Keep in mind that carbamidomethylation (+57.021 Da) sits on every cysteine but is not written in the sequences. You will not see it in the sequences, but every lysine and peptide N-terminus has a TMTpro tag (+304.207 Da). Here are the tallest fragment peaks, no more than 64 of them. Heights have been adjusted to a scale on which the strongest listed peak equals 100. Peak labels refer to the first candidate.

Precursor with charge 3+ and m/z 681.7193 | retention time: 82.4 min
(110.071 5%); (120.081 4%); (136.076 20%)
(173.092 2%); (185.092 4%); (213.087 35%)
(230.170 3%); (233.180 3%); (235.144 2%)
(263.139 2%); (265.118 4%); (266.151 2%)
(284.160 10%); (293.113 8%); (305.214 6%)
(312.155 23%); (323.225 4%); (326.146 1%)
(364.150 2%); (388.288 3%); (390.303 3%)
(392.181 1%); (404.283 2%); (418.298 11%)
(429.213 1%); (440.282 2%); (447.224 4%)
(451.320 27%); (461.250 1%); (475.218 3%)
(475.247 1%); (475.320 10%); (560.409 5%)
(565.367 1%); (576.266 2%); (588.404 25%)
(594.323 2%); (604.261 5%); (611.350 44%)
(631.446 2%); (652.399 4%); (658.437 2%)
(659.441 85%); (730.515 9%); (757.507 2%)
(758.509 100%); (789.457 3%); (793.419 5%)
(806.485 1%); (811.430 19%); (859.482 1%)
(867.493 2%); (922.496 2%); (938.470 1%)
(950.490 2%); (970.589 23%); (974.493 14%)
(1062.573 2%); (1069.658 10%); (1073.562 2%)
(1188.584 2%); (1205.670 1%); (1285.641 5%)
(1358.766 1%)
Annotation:
* 136.076 = immonium Y
* 185.092 = int PD-28
* 213.087 = int PD
* 235.144 = int VY-28
* 263.139 = int VY
* 265.118 = int YE-28
* 293.113 = int YE
* 305.214 = cleaved tag
* 312.155 = int VPD
* 364.150 = int YEA
* 390.303 = a1
* 392.181 = int VYE
* 418.298 = b1
* 451.320 = y1
* 475.218 = int PDVY
* 475.320 = b2
* 560.409 = a3
* 588.404 = b3
* 594.323 = y2-17
* 604.261 = int PDVYE
* 611.350 = y2
* 631.446 = a4
* 659.441 = b4
* 730.515 = a5
* 758.509 = b5
* 793.419 = y4-18
* 811.430 = y4
* 970.589 = b7
* 974.493 = y5
* 1069.658 = b8
* 1073.562 = y6
* 1188.584 = y7
* 1285.641 = y8
Potential peptides:
* IGIAVPDVYEACK | firm
Mods: only the fixed ones
Molecular formula: C80[13C]14H153N17[15N]4O26S
Cleavages seen: 11 of 12
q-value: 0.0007
Species: Rattus norvegicus
Measured neutral mass: 2042.136 Da
Termini: one end was not made by the enzyme
Stretches of unproven order: E10-A11

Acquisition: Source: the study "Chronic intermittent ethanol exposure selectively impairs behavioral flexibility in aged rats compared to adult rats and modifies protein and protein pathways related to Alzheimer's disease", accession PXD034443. Organism: Rattus norvegicus. Digest: trypsin. Data acquired on Q Exactive HF.